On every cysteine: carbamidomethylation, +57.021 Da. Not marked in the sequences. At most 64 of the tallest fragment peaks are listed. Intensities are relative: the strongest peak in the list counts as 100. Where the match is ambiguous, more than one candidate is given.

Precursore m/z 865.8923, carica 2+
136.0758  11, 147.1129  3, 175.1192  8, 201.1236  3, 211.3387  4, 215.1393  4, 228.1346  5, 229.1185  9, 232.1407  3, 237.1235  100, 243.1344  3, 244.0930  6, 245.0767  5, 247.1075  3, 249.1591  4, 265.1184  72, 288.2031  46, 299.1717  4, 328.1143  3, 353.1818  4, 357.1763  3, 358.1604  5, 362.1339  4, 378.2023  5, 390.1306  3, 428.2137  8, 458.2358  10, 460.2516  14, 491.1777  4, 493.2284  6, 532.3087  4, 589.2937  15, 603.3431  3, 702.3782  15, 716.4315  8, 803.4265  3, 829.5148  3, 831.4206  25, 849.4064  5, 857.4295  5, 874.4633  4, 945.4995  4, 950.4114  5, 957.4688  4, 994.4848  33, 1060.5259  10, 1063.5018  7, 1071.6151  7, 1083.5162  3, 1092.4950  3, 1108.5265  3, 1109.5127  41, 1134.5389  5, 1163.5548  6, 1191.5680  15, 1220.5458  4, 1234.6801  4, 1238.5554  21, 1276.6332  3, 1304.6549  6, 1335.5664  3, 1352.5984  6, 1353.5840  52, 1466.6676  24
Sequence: TYIDEN[+0.9840]YEIEGDLR, confident, 99%
Theoretical neutral mass: 1729.7683 Da
Precursor error: +1.0 ppm
Explained intensity: 74%
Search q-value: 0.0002
Protein: Small ribosomal subunit protein uS13 (rpsM, P73299)
Residues: 58-71
Taxon: Synechocystis sp.
Stretches of unproven order: T1-Y2, G11-D12
Explained peaks: 175.1192 is y1; 288.2031 is y2; 460.2516 is y4; 589.2937 is y5; 702.3782 is y6; 831.4206 is y7; 994.4848 is y8; 1109.5127 is y9; 1238.5554 is y10; 1353.5840 is y11; 1466.6676 is y12; 265.1184 is b2; 378.2023 is b3; 493.2284 is b4; 1092.4950 is y9-NH3; 1220.5458 is y10-H2O; 1335.5664 is y11-H2O; 247.1075 is b2-H2O; 237.1235 is a2; 201.1236 is internal-ID-CO; 215.1393 is internal-EI-CO; 229.1185 is internal-ID; 243.1344 is internal-EI; 245.0767 is internal-DE; 358.1604 is internal-IDE; 136.0758 is Imm-Y

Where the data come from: The sample was taken from Synechocystis sp. PCC 6803 substr. GT-I. The sample: strain: PCC 6803 substrain GT-I; material: cells; medium: BG-11; setting: turbidostat photobioreactor, artificial day-night light regime, 7% CO2. The proteins were cleaved with trypsin. Mass spectrometer Q Exactive HF, fragmentation HCD.